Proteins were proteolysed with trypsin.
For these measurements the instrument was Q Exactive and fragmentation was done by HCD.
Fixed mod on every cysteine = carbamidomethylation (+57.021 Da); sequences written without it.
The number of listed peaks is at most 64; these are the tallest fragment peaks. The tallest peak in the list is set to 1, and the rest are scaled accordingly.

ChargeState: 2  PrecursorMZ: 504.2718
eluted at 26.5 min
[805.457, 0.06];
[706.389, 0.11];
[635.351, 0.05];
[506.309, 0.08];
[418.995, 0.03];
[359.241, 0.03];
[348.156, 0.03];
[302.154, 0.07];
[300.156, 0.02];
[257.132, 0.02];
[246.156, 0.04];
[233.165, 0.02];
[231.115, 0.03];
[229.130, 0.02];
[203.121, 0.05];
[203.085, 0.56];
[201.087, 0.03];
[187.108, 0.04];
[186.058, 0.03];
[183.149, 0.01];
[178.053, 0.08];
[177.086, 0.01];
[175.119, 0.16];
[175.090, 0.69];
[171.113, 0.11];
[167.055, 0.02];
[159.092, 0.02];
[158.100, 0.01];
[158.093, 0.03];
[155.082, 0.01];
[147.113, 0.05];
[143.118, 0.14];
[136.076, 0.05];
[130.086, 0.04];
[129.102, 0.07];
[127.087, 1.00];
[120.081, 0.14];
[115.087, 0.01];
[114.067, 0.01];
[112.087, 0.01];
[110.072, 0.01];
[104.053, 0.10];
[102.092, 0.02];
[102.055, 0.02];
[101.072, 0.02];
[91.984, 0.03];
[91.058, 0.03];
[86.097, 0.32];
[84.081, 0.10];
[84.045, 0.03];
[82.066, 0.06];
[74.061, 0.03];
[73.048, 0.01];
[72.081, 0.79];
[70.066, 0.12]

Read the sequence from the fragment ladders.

The precursor ion at m/z 504.2718 carries charge 2+, so its neutral mass is 1006.529 Da.

With water plus a proton (19.018) as the starting point, the y ladder from the C-terminus reads:
y1 175.119: +156.101 = R
y2 246.156: +71.037 = A
y3 359.241: +113.085 = L/I
y4 506.309: +147.068 = F
y5 635.351: +129.042 = E
y6 706.389: +71.038 = A
y7 805.457: +99.068 = V
The gap from the last y ion to the whole peptide (MH+) is 202.08, which corresponds to a gap that may be A + M, or T + T (this step gives no order)

b ions in order from the N-terminus, measured from a proton (1.007):
b2 203.085: +202.078 = a gap that may be A + M, or D + S, or T + T (this step gives no order)
b3 302.154: +99.069 = V

Result: <202.078>VAEFLAR, incomplete where a mass is shown. Each L may be isoleucine.

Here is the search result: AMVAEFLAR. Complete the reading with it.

202.078 Da is AM, whose residues add up to 202.078.
Whole peptide: calculated 1006.527 Da, measured 1006.529.

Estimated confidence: near certain
Peak labels:
| m/z | ion |
|---|---|
| 72.081 | imm V |
| 84.045 | imm E-H2O |
| 86.097 | imm L/I |
| 102.055 | imm E |
| 104.053 | imm M |
| 112.087 | imm R-NH3 |
| 120.081 | imm F |
| 143.118 | int(VA-CO) |
| 158.093 | y(1)-NH3 |
| 171.113 | int(VA) |
| 175.090 | a(2) |
| 175.119 | y(1) |
| 201.087 | int(AE) |
| 203.085 | b(2) |
| 203.121 | int(MV-CO) |
| 229.130 | y(2)-NH3 |
| 231.115 | int(MV) |
| 246.156 | y(2) |
| 300.156 | int(VAE) |
| 302.154 | b(3) |
| 348.156 | int(AEF) |
| 359.241 | y(3) |
| 506.309 | y(4) |
| 635.351 | y(5) |
| 706.389 | y(6) |
| 805.457 | y(7) |